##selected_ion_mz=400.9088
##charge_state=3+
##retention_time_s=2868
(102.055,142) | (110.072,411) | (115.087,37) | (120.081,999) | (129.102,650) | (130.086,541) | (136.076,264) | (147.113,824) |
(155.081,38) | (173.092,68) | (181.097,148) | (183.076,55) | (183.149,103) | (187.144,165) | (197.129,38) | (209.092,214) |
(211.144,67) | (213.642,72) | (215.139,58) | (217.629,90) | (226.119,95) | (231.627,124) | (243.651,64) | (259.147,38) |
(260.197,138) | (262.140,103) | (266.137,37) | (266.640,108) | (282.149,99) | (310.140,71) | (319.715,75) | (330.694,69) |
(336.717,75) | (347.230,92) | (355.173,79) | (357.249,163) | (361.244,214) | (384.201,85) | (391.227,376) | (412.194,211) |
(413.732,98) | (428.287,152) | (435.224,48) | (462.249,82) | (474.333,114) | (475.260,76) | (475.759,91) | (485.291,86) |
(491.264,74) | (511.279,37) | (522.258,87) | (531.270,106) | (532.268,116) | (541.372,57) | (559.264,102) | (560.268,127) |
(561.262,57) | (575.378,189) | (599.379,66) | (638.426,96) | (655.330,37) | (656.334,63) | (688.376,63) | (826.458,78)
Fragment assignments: imm H (110.072), y1-H2O (129.102), y1-NH3 (130.086), y1 (147.113), b2-NH3 (209.092), b2 (226.119), b4++ (231.627), y2 (260.197), b5++ (282.149), y6++ (319.715), y3 (357.249), b8-H2O++ (413.732), y4 (428.287), b4 (462.249), y5 (541.372), y6 (638.426), b8-H2O (826.458)
Hits:
- PQVHTPIAPIK [high, 99%]
PTMs: none | Formula: C56H93N15O14 | Precursor error: +1.6 ppm | Share of listed intensity explained: 41% | Bond coverage: 8 of 10 | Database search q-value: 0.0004 | Observed mass: 1199.705 Da | Stretches of unproven order: P1-Q2, V3-H4

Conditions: Species of origin: Mus musculus. The sample: strain: C57BL/10J; extract: SDS lysate, MED FASP LysC and trypsin digest. The protease used was trypsin. Acquired on Q Exactive HF with HCD.